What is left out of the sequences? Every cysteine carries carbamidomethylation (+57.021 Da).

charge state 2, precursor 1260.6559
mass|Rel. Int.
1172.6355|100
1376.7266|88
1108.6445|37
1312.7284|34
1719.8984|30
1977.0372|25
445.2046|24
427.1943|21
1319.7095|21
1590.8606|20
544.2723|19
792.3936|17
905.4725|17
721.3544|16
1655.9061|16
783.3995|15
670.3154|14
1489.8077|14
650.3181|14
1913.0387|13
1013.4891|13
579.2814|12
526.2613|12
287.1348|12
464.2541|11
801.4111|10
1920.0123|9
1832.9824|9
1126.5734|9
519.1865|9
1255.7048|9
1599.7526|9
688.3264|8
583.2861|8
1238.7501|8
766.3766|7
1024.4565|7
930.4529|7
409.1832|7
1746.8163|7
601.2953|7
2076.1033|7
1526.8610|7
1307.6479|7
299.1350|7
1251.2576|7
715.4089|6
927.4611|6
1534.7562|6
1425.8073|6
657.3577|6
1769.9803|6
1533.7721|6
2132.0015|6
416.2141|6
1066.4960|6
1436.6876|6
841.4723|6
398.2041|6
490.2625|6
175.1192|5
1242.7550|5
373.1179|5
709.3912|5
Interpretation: SAQSAVGSIETIGFPGILAAADAM[Oxidation]VK
Chance of being right: 99%
Close rivals: n/a
PTMs: oxidation on M24; Precursor mass error: +1.2 ppm; Explained intensity: 78%; Bonds covered: 17 of 25; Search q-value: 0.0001; Protein match: Carboxysome shell protein CcmK4 (ccmK4, P73407); Location: 2-27; Species: Synechocystis sp.; Neutral mass: 2519.297 Da; Order not shown by the fragments: S1-Q3, S4-A5, P15-I17, A23-K26
Labelled peaks: 287.1348 (b3+) | 427.1943 (b5-H2O+) | 445.2046 (b5+) | 464.2541 (y4+) | 526.2613 (b6-H2O+) | 544.2723 (b6+) | 579.2814 (y5+) | 583.2861 (b7-H2O+) | 601.2953 (b7+) | 650.3181 (y6+) | 657.3577 (y7-CH4SO+) | 670.3154 (b8-H2O+) | 688.3264 (b8+) | 721.3544 (y7+) | 783.3995 (b9-H2O+) | 792.3936 (y8+) | 801.4111 (b9+) | 841.4723 (y9-CH4SO+) | 905.4725 (y9+) | 930.4529 (b10+) | 1013.4891 (b11-H2O+) | 1126.5734 (b12-H2O+) | 1172.6355 (y12+) | 1255.7048 (y13-CH4SO+) | 1312.7284 (y14-CH4SO+) | 1319.7095 (y13+) | 1376.7266 (y14+) | 1425.8073 (y15-CH4SO+) | 1489.8077 (y15+) | 1526.8610 (y16-CH4SO+) | 1590.8606 (y16+) | 1655.9061 (y17-CH4SO+) | 1719.8984 (y17+) | 1832.9824 (y18+) | 1913.0387 (y20-CH4SO+) | 1920.0123 (y19+) | 1977.0372 (y20+) | 2076.1033 (y21+)

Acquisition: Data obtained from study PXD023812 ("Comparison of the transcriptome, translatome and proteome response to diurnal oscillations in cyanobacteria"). The sample comes from Synechocystis sp. PCC 6803 substr. GT-I. The sample: strain: PCC 6803 substrain GT-I; material: cells; medium: BG-11; setting: turbidostat photobioreactor, artificial day-night light regime, 7% CO2. Proteins were cut into peptides with trypsin. The fragmentation method was HCD, and the measurements were made on Q Exactive HF.